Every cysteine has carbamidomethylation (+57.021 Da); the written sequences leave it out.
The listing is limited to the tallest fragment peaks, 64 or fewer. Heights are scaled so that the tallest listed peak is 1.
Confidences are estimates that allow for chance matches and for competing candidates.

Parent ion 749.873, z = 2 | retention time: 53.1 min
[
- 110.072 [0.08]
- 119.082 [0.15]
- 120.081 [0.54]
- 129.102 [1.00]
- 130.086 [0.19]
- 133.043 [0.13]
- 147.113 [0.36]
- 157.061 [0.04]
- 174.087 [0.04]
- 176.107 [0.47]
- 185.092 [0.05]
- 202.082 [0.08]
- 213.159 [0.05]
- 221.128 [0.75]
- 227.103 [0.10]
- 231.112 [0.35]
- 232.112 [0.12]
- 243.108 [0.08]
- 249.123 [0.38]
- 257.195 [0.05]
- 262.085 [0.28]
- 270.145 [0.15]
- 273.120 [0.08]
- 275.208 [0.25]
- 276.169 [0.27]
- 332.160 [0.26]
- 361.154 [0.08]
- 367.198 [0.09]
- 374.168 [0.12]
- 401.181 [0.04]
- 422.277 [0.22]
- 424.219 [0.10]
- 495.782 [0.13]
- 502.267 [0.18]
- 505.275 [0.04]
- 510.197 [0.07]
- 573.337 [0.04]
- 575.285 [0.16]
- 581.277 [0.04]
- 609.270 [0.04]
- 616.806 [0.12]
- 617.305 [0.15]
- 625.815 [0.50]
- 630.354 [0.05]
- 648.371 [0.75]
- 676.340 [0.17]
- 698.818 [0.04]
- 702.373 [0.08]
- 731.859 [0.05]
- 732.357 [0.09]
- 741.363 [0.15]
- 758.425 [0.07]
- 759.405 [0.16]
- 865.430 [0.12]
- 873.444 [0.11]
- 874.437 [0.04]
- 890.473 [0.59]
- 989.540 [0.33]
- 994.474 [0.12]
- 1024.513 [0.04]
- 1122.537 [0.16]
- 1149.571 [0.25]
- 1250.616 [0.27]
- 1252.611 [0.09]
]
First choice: FTTCVNQPEFKK (secure, 99%)
Modifications: only the fixed ones | Chemical formula: C67H103N17O20S | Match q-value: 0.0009 | Protein: Elongation factor 1-gamma (NEMVEDRAFT_v1g178546, A7RIW1) | Protein positions: 187-198 | Observed mass: 1497.731 Da | Specificity: one end was not made by the enzyme | Residues whose order the peaks leave open: N6-Q7, P8-E9
Matched peaks:
- imm F, 120.081
- y1-H2O, 129.102
- y1-NH3, 130.086
- imm C(cam), 133.043
- y1, 147.113
- a2, 221.128
- PE internal, 227.103
- b2-H2O, 231.112
- NQ internal, 243.108
- b2, 249.123
- y2-H2O, 257.195
- TC internal, 262.085
- y2, 275.208
- FK internal, 276.169
- b3-H2O, 332.160
- TCV internal, 361.154
- PEF internal, 374.168
- y3, 422.277
- PEFK internal, 502.267
- b4, 510.197
- y9(2+), 575.285
- a5, 581.277
- b5, 609.270
- y10-H2O(2+), 616.806
- y10-NH3(2+), 617.305
- y10(2+), 625.815
- y5-H2O, 630.354
- y5, 648.371
- y11(2+), 676.340
- p-NH3(2+), 741.363
- y6-H2O, 758.425
- y6-NH3, 759.405
- y7-NH3, 873.444
- y7, 890.473
- y8, 989.540
- y9, 1149.571
- y10, 1250.616

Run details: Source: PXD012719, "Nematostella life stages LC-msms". Organism(s): Nematostella vectensis. The proteins were cleaved with trypsin. Data were collected with HCD fragmentation on Q Exactive.